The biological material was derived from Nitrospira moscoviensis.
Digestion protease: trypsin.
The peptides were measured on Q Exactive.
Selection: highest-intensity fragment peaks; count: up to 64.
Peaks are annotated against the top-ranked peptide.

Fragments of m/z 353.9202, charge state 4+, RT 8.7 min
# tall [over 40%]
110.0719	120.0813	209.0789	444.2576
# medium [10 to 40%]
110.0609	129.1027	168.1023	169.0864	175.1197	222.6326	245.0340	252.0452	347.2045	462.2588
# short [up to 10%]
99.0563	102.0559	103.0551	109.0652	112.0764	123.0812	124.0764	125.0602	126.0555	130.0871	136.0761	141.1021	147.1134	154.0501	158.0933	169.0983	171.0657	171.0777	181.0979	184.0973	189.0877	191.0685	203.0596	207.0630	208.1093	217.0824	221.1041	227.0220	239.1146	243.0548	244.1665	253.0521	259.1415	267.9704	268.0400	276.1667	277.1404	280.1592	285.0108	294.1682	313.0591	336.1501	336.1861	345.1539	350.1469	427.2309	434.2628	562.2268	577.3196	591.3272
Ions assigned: 175.1197 is y1 +R; 276.1667 is y2 +T; 347.2045 is y3 +A; 444.2576 is y4 +P; 222.6326 is y4^2; 591.3272 is y5 +F; 217.0824 is b2 +SE; 158.0933 is y1-NH3; 259.1415 is y2-NH3; 427.2309 is y4-NH3; 189.0877 is a2; 141.1021 is PA-CO internal; 169.0983 is PA internal; 221.1041 is HT-H2O internal; 239.1146 is HT internal; 102.0559 is imm(E); 110.0719 is imm(H); 120.0813 is imm(F)
What it could be:
1. SEEHTTHFPATR: 0.99
Modifications: none
Formula: C60H89N19O21
Error: +2.6 ppm
Cleavages seen: 6 of 11
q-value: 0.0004
Protein's organism: Nitrospira moscoviensis
Precursor neutral mass: 1411.652 Da